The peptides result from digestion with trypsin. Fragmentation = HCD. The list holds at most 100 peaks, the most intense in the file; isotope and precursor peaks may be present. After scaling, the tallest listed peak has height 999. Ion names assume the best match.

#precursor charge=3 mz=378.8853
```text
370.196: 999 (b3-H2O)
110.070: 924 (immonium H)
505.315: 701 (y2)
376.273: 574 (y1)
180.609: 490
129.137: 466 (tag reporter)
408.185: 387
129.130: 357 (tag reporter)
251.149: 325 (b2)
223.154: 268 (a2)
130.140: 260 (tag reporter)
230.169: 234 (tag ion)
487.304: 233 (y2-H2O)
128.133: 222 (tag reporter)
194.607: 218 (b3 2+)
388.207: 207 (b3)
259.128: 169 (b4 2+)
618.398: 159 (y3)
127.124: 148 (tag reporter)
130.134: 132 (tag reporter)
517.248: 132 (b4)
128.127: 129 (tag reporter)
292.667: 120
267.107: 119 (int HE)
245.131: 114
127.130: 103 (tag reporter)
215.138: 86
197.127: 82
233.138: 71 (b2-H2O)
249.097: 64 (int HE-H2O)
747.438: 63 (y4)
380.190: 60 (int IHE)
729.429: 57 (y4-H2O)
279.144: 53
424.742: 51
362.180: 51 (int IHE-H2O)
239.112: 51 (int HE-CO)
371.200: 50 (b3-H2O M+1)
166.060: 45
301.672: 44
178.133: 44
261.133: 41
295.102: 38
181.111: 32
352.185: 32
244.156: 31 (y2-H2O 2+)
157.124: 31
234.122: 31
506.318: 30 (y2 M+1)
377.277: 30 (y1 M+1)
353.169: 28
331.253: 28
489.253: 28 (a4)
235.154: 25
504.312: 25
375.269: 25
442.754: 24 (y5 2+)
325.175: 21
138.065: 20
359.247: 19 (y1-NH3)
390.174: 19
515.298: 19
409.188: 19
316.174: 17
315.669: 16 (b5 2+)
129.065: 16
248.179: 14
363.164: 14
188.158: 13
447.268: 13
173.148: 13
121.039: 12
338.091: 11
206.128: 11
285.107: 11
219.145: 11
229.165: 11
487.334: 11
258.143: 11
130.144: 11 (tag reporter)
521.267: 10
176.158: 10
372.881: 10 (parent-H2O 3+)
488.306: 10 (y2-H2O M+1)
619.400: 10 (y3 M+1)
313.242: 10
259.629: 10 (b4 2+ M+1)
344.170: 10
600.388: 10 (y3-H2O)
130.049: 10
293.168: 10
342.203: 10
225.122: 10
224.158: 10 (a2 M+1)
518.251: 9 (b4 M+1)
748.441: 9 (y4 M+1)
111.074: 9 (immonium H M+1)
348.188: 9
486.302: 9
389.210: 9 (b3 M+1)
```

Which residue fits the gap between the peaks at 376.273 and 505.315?
It works out to 129.042, which fits glutamate (E) (residue mass 129.043).

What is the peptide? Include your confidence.
HIHELEK[TMT6plex]
How sure: 98%
Runners-up: none in contention

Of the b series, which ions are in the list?
b2, b3, b4 and b5.

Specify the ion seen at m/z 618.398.
The peak at m/z 618.398 is the ion y3, which here means the last 3 residues (LEK), charge 1+.

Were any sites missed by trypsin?
Zero.

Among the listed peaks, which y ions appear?
y1, y2, y3, y4 and y5.